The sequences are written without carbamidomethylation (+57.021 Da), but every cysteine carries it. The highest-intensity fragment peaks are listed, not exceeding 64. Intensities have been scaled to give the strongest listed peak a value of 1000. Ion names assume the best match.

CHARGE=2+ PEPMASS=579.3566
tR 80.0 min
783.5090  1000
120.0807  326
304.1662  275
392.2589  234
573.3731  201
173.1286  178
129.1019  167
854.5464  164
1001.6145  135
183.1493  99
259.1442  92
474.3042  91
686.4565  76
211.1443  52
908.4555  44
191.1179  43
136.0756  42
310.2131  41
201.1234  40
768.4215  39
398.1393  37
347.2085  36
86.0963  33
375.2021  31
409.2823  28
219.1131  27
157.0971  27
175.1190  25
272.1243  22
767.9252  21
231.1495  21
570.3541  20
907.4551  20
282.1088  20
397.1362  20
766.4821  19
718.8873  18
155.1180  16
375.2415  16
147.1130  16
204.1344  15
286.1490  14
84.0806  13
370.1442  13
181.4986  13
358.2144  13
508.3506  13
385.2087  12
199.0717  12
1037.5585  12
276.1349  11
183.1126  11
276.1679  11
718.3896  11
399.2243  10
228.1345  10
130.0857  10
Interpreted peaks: imm(L/I) = 86.0963, imm(F) = 120.0807, a(2) = 129.1019, b(2) = 157.0971, int(VT-28) = 173.1286, y(1) = 175.1190, int(VT-18) = 183.1126, int(PI-28) = 183.1493, int(FA-28) = 191.1179, int(VT) = 201.1234, int(PI) = 211.1443, int(FA) = 219.1131, y(2) = 276.1679, b(3) = 304.1662, int(PIV) = 310.2131, a(4) = 347.2085, b(4) = 375.2021, y(7)^2+ = 392.2589, int(PIVV) = 409.2823, y(4) = 474.3042, int(PIVVV) = 508.3506, precursor-18^2+ = 570.3541, y(5) = 573.3731, y(6) = 686.4565, y(7)-17 = 766.4821, y(7) = 783.5090, y(8) = 854.5464, y(9) = 1001.6145
ID: GVFAPIVVVTR
Probability: 99%
Other possibilities: none
Theoretical neutral mass: 1156.6968 Da
Bonds covered: 8 of 10
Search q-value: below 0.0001
Taxon: Pisum sativum
Residues the ladder does not order: G1-V2

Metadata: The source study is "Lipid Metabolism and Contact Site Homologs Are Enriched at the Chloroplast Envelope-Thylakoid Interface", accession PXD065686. Sample: Lathyrus oleraceus. Experimental condition: material: chloroplast membrane fraction; extract: sucrose gradient membrane fraction, in-gel tryptic digest. Protease used: trypsin. Spectrometer: Orbitrap Eclipse.